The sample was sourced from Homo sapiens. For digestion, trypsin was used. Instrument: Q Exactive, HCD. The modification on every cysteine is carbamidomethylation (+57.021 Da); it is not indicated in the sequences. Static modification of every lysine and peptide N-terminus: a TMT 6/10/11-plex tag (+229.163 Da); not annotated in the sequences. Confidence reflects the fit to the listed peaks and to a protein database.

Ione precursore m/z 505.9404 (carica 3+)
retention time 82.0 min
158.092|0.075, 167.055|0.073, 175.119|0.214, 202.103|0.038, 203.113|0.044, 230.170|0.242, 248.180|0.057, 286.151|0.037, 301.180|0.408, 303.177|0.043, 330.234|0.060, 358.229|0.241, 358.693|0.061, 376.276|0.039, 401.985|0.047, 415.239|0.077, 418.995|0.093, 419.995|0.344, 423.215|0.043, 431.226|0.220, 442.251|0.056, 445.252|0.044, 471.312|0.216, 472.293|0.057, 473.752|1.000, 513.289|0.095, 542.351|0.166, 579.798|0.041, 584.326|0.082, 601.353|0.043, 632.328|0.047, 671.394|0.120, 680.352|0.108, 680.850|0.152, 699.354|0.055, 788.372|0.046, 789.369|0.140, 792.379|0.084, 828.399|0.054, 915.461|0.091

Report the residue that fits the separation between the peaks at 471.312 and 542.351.
That is a gap of 71.039, so it matches alanine (A) (residue mass 71.037).

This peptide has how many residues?
The peptide is 11 residues long.

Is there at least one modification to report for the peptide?
None to report.

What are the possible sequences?
QLAEEDAARQR (0.99)

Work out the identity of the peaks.
| m/z | ion |
|---|---|
| 158.092 | y1-NH3 |
| 175.119 | y1 |
| 230.170 | whole tag |
| 286.151 | y2-NH3 |
| 301.180 | y5^2 |
| 303.177 | y2 |
| 330.234 | a1 |
| 358.229 | b1 |
| 358.693 | y6^2 |
| 423.215 | y7^2 |
| 442.251 | y3-NH3 |
| 471.312 | b2 |
| 513.289 | y4-NH3 |
| 542.351 | b3 |
| 579.798 | y10^2 |
| 584.326 | y5-NH3 |
| 601.353 | y5 |
| 671.394 | b4 |
| 699.354 | y6-NH3 |
| 828.399 | y7-NH3 |
| 915.461 | b6 |

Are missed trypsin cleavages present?
1 (after R9).